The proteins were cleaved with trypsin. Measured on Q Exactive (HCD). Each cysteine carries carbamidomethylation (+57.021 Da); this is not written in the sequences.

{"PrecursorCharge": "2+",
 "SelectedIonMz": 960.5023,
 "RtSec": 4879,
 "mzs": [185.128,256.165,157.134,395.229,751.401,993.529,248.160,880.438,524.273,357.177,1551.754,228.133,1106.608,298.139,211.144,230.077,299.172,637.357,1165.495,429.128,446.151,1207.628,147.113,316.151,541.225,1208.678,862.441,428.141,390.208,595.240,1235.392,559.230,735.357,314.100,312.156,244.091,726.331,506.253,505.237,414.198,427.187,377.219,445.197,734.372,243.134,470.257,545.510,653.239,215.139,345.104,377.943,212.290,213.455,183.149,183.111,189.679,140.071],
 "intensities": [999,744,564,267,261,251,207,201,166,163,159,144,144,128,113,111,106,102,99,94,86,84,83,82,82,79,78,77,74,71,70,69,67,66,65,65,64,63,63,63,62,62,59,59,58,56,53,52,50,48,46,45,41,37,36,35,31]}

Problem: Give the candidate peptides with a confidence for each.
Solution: ALALNDDTLLENLEFTK (0.99)

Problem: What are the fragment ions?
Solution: {"147.11": "y1+", "248.16": "y2+", "395.23": "y3+", "524.27": "y4+", "637.36": "y5+", "751.40": "y6+", "880.44": "y7+", "993.53": "y8+", "1106.61": "y9+", "1551.75": "y13+", "185.13": "b2+", "256.17": "b3+", "377.22": "y3-H2O+", "734.37": "y6-NH3+", "157.13": "a2+", "215.14": "int(TL)", "228.13": "int(LN)", "230.08": "int(ND)", "243.13": "int(LE)", "244.09": "int(EN)", "299.17": "int(ALN)", "345.10": "int(NDD)", "357.18": "int(LEN)", "414.20": "int(ALND)", "446.15": "int(NDDT)"}

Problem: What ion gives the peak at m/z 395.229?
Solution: The peak at m/z 395.229 comes from y3+, that is, the last 3 residues (FTK), charge 1+.

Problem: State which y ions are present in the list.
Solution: y1, y2, y3, y4, y5, y6, y7, y8, y9 and y13.

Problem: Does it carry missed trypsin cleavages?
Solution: There are none.

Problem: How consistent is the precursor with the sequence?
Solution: We calculate m/z 960.5017, so the error is +0.7 ppm.